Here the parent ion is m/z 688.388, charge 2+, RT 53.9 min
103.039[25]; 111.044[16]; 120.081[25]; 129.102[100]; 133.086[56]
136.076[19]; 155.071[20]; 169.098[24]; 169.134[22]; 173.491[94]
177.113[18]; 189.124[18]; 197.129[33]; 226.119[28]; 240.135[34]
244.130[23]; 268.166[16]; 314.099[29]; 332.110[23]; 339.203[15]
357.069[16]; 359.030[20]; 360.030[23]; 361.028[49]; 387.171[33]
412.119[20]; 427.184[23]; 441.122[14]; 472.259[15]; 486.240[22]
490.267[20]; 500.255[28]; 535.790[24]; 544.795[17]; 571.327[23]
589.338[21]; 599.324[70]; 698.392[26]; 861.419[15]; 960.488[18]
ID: VPAAM[Oxidation]IVFDKVVA
Reliability: high
Mods: oxidation on M5 | Calculated mass: 1374.7581 Da | Bond coverage: 9 of 12 | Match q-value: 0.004 | Observed mass: 1374.761 Da | Termini: one end was not made by the enzyme | Residues whose order the peaks leave open: V1-P2, F8-D9, V12-A13
Ion assignments: y2 at 189.124, b2 at 197.129, b3 at 268.166, b4 at 339.203, b5 at 486.240, b6 at 599.324, b7 at 698.392, b9 at 960.488, b10^2 at 544.795, b10-H2O^2 at 535.790, a2 at 169.134, a6 at 571.327, int PAA at 240.135, int PAAM[Oxidation] at 387.171, int VFDK at 490.267, int PAAM[Oxidation]I at 500.255, Imm-F at 120.081

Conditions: Peptides were generated by digestion with trypsin. How were the spectra acquired? On Orbitrap Fusion, using HCD.